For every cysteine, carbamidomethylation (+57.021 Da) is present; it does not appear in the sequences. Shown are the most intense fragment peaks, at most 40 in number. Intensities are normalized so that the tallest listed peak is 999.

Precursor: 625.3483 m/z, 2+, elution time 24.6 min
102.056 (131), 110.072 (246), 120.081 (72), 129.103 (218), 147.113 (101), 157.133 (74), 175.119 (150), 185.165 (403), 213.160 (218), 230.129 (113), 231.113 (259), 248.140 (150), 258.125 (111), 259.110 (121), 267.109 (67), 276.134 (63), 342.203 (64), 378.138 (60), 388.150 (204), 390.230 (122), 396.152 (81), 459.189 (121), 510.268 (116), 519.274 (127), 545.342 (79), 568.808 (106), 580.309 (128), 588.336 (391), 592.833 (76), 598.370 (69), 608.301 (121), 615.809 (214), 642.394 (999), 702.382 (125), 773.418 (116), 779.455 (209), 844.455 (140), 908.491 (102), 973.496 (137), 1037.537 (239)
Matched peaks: y_1 +R (175.119), y_5 (545.342), y_6 +P (642.394), y_7 +H (779.455), y_7++ (390.230), y_8 +E (908.491), y_9 +E (1037.537), y_9++ (519.274), y_10++ +V (568.808), b_2 +LV (213.160), b_3 +E (342.203), b_5 +EH (608.301), y_9-H2O++ (510.268), a_2 (185.165), a_5 (580.309), int EH (267.109), int EEH-H2O (378.138), int EEH (396.152), Imm-E (102.056), Imm-H (110.072)
Peptide candidates:
  LVEEHPGVLTR: 0.99
Mods: none; Chemical formula: C55H92N16O17; Precursor mass error: -0.5 ppm; Share of listed intensity explained: 57%; Cleavages seen: 7 of 10; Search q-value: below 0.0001; Source protein: site-specific DNA-methyltransferase (adenine-specific) (FRAAL4992, Q0RFV7); Location: 531-541; Species: Frankia alni; Observed mass: 1248.682 Da; Residues whose order the peaks leave open: G7-T10
Looks chimeric with: QFEAANPGSTVK [z=2] - y_1 (147.113), b_2 (276.134), y_6 (588.336), y_7 (702.382), y_8 (773.418), y_9 (844.455), y_10 (973.496)

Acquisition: The biological source of the sample is Frankia alni ACN14a. Recorded for this sample: strain: ACN14a. Digestion enzyme: trypsin. The measurements were made on Q Exactive.